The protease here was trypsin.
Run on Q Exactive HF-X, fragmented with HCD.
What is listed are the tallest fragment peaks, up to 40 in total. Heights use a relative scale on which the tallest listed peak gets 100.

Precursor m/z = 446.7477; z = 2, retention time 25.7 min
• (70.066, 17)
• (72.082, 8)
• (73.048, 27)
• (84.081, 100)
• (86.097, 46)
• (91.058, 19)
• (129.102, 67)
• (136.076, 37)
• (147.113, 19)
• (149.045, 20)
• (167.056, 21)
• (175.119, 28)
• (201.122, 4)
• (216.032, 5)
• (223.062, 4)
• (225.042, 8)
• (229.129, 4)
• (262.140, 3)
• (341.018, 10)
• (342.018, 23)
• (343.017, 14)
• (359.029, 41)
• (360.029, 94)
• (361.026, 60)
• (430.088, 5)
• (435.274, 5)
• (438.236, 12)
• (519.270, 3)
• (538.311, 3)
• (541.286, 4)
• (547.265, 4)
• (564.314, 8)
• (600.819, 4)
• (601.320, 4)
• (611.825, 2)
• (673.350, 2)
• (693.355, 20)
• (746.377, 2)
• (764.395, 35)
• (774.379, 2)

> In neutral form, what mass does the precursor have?
891.481 Da, i.e. (m/z − 1.00728) × 2.

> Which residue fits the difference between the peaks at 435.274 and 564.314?
The distance between the peaks is 129.040, which fits the residue mass of glutamate (E), 129.043.

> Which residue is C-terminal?
Arginine, i.e. R.

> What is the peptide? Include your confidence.
KAEEFLR (confidence 0.99)

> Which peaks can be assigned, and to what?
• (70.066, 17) ?
• (72.082, 8) ?
• (73.048, 27) ?
• (84.081, 100) immonium K-NH3
• (86.097, 46) immonium L/I
• (91.058, 19) ?
• (129.102, 67) ?
• (136.076, 37) ?
• (147.113, 19) ?
• (149.045, 20) ?
• (167.056, 21) ?
• (175.119, 28) y1
• (201.122, 4) ?
• (216.032, 5) ?
• (223.062, 4) ?
• (225.042, 8) ?
• (229.129, 4) ?
• (262.140, 3) ?
• (341.018, 10) ?
• (342.018, 23) ?
• (343.017, 14) ?
• (359.029, 41) ?
• (360.029, 94) ?
• (361.026, 60) ?
• (430.088, 5) ?
• (435.274, 5) y3
• (438.236, 12) prec-NH3(2+)
• (519.270, 3) ?
• (538.311, 3) ?
• (541.286, 4) ?
• (547.265, 4) ?
• (564.314, 8) y4
• (600.819, 4) ?
• (601.320, 4) ?
• (611.825, 2) ?
• (673.350, 2) ?
• (693.355, 20) y5
• (746.377, 2) y6-H2O
• (764.395, 35) y6
• (774.379, 2) ?

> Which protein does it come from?
Origin recognition complex subunit 6 (Orc6, Q9WUJ8), residues 23 to 29.

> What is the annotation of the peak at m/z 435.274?
The signal at m/z 435.274 corresponds to y3, namely the last 3 residues (FLR), charge 1+.

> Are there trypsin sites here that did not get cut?
1 found, after K1.

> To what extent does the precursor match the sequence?
From the calculated m/z, 446.7480, an error of -0.6 ppm follows.